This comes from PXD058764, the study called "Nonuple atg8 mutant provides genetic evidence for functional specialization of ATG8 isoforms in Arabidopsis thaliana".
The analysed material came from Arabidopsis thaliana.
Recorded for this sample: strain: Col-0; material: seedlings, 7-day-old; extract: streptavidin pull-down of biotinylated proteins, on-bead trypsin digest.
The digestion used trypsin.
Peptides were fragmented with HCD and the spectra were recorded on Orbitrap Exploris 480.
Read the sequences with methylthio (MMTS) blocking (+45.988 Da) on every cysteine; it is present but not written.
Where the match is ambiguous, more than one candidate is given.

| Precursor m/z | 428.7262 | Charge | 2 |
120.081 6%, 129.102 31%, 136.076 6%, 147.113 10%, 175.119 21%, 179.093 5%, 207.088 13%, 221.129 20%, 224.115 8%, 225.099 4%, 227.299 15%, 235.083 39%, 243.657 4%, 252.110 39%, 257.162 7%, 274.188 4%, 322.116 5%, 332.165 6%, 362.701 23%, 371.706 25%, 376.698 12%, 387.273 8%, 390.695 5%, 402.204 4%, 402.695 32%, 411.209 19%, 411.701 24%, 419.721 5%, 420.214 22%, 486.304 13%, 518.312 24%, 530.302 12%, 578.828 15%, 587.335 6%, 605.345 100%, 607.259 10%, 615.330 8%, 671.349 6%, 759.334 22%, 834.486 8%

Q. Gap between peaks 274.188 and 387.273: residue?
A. That is a gap of 113.085, so it matches leucine or isoleucine (L/I) (residue mass 113.084).

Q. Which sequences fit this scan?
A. NHSMLVR (very strong, 99%)

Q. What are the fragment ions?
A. 605.345 y5, 252.110 b2, 235.083 b2-NH3, 371.706 y6^2, 518.312 y4, 362.701 y6-H2O^2, 420.214 parent-NH3^2, 175.119 y1, 207.088 int HS-H2O, 224.115 a2, 387.273 y3, 257.162 y2-NH3, 587.335 y5-H2O, 332.165 int SML, 419.721 parent-H2O^2, 322.116 b3-NH3, 225.099 int HS, 274.188 y2

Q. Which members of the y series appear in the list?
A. y1, y2, y3, y4, y5 and y6.

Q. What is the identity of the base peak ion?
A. At m/z 605.345 the ion is y5, which denotes the last 5 residues (SMLVR), charge 1+.